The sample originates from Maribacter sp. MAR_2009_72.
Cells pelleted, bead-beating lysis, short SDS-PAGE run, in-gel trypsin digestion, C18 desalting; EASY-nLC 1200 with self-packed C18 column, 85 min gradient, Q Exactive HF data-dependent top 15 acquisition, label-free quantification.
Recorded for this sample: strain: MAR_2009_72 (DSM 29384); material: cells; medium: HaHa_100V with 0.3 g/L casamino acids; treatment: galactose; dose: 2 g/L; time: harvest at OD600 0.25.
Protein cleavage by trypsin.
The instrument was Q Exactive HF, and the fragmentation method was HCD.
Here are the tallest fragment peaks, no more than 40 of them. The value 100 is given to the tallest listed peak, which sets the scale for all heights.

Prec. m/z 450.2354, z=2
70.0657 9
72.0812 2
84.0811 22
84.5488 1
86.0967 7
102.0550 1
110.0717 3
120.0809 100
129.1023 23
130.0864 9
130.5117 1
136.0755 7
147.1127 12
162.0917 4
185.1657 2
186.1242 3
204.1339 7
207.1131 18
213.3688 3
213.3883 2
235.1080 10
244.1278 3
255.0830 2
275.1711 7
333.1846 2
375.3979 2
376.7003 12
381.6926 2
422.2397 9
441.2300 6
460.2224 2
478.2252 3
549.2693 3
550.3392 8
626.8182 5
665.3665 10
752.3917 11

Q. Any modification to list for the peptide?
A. Modifications to report: none.

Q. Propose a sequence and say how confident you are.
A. FSDKFAGK
Est. probability: 99%
Alternatives: none

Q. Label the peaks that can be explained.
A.
147.1127,y1
204.1339,y2
275.1711,y3
422.2397,y4
550.3392,y5
665.3665,y6
333.1846,y6^2+
752.3917,y7
376.7003,y7^2+
235.1080,b2
478.2252,b4
129.1023,y1-18
130.0864,y1-17
186.1242,y2-18
460.2224,b4-18
207.1131,a2
441.2300,p-18^2+
244.1278,internal DK
84.0811,immonium K-17
120.0809,immonium F

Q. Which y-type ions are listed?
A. y1, y2, y3, y4, y5, y6 and y7.